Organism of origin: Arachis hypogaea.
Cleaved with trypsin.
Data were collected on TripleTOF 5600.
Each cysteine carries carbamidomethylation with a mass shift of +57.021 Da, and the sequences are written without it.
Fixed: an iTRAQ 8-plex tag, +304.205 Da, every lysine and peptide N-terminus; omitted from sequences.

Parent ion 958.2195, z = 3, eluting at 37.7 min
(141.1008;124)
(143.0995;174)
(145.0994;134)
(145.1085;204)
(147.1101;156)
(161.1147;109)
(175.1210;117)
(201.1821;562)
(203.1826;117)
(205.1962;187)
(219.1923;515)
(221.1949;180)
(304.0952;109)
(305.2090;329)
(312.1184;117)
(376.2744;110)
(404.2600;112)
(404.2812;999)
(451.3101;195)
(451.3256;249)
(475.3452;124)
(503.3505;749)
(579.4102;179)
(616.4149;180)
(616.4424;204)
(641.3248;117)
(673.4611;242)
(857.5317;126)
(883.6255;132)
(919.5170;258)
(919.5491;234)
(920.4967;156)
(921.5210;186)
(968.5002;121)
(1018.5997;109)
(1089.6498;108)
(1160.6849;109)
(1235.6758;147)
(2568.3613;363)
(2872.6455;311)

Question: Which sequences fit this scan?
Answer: VVIGMDVAASEFYTSDKK (high)

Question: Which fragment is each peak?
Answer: {"451.3256": "y1", "883.6255": "y2", "404.2812": "b1", "503.3505": "b2", "616.4424": "b3", "673.4611": "b4", "919.5170": "b6", "1018.5997": "b7", "1089.6498": "b8", "1160.6849": "b9", "475.3452": "a2"}

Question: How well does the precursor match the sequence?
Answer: The computed m/z is 958.2013; the error is therefore +19.0 ppm.

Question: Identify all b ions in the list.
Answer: b1, b2, b3, b4, b6, b7, b8 and b9.

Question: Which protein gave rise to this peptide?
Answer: phosphopyruvate hydratase (Ahy_B06g082926, A0A444YP26), residues 245 to 262 (other genes whose proteins hold it: 1).